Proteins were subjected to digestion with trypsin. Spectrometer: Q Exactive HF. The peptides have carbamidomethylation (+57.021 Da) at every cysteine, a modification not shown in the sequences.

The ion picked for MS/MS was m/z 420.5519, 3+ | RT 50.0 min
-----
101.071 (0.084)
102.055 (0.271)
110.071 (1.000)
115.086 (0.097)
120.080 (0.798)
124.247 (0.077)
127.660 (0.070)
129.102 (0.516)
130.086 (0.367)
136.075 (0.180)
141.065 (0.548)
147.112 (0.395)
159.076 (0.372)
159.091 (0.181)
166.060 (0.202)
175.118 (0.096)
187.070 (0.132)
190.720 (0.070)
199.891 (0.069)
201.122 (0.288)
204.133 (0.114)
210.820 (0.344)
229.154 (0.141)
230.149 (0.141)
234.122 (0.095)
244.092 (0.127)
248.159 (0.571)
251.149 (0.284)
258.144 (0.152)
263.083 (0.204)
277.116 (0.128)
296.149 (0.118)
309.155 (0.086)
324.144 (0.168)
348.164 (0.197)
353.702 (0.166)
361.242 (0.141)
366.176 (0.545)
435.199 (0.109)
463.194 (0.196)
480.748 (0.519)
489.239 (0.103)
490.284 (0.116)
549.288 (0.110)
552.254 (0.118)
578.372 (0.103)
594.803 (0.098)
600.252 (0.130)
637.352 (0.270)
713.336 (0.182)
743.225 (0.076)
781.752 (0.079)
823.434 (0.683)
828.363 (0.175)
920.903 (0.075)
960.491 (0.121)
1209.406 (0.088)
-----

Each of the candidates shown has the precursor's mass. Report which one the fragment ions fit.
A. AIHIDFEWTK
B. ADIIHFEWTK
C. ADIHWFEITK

Chosen: C (ADIHWFEITK).

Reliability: 99%
Peak labels:
  102.055 immonium E
  110.071 immonium H
  120.080 immonium F
  129.102 y1-H2O
  130.086 y1-NH3
  147.112 y1
  159.076 a2
  159.091 immonium W
  187.070 b2
  230.149 y2-H2O
  248.159 y2
  251.149 IH internal
  277.116 FE internal
  296.149 HW-CO internal
  324.144 HW internal
  361.242 y3
  366.176 DIH internal
  463.194 WFE internal
  480.748 y7++
  490.284 y4
  552.254 DIHW internal
  594.803 y9++
  600.252 HWFE internal
  637.352 y5
  823.434 y6
  960.491 y7